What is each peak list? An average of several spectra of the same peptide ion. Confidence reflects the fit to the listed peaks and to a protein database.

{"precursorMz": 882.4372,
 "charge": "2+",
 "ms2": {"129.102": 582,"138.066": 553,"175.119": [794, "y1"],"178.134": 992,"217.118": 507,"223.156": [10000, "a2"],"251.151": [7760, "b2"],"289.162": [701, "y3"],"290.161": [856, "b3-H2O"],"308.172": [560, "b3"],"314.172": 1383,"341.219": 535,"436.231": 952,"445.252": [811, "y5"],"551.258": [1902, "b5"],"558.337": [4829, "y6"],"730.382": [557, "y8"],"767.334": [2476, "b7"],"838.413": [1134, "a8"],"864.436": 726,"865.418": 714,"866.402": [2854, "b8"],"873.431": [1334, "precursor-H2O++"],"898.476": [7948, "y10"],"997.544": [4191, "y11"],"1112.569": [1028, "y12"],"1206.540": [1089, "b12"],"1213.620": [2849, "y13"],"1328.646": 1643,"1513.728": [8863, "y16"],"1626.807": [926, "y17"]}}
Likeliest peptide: HLGAD[Carbamidomethyl]TDVPAGDIGVGGR
Reliability: 0.75
Also possible: [Carbamidomethyl]-HLGADTDVPAGDIGVGGR - 0.20
The peaks do not settle the modification site.
Protein match: NADP-specific glutamate dehydrogenase (gdhA, P00370)

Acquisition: The sample is from Escherichia coli. Peptides were fragmented with HCD.